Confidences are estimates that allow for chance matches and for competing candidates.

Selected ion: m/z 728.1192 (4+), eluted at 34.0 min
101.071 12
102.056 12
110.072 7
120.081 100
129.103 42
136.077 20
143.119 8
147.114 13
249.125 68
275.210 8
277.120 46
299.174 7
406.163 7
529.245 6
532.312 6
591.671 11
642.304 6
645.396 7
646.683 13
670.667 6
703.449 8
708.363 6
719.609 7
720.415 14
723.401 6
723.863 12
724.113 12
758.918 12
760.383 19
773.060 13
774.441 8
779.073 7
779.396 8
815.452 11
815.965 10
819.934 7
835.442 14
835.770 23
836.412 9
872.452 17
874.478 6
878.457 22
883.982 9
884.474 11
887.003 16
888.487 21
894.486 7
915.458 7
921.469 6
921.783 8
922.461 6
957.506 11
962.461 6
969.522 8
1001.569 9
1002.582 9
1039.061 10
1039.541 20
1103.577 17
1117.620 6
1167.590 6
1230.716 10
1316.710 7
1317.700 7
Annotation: 147.114 [y1 +K]; 275.210 [y2 +K]; 532.312 [y4 +QE]; 645.396 [y5 +I]; 774.441 [y6 +E]; 888.487 [y7 +N]; 1001.569 [y8 +L]; 1316.710 [y11 +SDI]; 815.452 [y14²⁺ +NAK]; 883.982 [y15²⁺ +H]; 957.506 [y16²⁺ +F]; 1039.061 [y17²⁺ +Y]; 1103.577 [y18²⁺ +E]; 1167.590 [y19²⁺ +Q]; 835.442 [y21³⁺ +GL]; 878.457 [y22³⁺ +E]; 921.469 [y23³⁺ +E]; 277.120 [b2 +FE]; 406.163 [b3 +E]; 921.783 [b23³⁺]; 129.103 [y1-H2O]; 249.125 [a2]; 723.863 [p-NH3⁴⁺]; 299.174 [internal GLQ]; 101.071 [imm. Q]; 102.056 [imm. E]; 110.072 [imm. H]; 120.081 [imm. F]; 136.077 [imm. Y]; 724.113 [p-NH3⁴⁺ iso1]; 835.770 [y21³⁺ iso1]
Likeliest peptide: FEEGLQEYFHNAKSDILNEIQEKK
Assignment confidence: 99%
Other candidates: n/a
Modifications: none | Formula: C130H197N33O43 | Theoretical neutral mass: 2908.4243 Da | Precursor mass error: +8.0 ppm | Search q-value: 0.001 | Neutral mass: 2908.448 Da

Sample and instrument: Conditions of this sample: material: cells; genotype: wild type; treatment: electron donor: ethanol; dose: 20 mM; medium: sulfate basal medium with cobalt and vitamin B12; time: mid-exponential phase. Enzyme: trypsin. Mass spectrometer: Orbitrap Exploris 480. Fragmentation method: HCD.